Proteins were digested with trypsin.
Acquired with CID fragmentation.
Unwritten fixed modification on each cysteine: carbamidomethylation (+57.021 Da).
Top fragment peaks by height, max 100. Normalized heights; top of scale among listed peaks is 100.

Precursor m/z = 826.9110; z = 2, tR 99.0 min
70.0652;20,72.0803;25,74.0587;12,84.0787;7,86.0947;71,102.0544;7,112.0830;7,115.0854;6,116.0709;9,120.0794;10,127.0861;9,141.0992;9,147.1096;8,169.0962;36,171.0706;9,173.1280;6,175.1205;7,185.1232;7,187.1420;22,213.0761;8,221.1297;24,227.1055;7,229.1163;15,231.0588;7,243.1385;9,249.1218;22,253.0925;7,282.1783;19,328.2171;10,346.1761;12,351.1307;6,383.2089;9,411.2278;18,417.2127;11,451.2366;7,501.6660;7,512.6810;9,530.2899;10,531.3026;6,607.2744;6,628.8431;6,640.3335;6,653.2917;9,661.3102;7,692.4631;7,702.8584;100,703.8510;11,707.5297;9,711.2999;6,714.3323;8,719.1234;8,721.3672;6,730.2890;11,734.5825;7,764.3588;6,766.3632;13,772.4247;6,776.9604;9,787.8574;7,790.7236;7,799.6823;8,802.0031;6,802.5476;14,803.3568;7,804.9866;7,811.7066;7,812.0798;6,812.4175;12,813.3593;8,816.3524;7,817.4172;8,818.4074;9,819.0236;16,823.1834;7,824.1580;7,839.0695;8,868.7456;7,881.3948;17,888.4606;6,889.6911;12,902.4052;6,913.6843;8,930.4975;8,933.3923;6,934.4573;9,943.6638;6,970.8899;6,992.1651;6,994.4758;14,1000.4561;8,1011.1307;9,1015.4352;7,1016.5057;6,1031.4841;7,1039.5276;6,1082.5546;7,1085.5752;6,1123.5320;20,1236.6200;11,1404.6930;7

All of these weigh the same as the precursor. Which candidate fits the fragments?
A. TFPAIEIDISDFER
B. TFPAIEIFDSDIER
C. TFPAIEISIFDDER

TFPAIEIDISDFER, labeled A. Series b and y, matched ions: 15 for A, 12 for B and 12 for C.

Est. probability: 0.99
Peak annotations: y1 (175.12); y3 (451.24); y5 (653.29); y6 (766.36); y7 (881.39); y8 (994.48); y9 (1123.53); y10 (1236.62); y12 (1404.69); y12++ (702.86); b2 (249.12); b3 (346.18); b4 (417.21); b5 (530.29); b7 (772.42); a1 (74.06); a2 (221.13); precursor-NH3++ (818.41); immonium P (70.07); immonium L/I (86.09); immonium E (102.05); immonium F (120.08)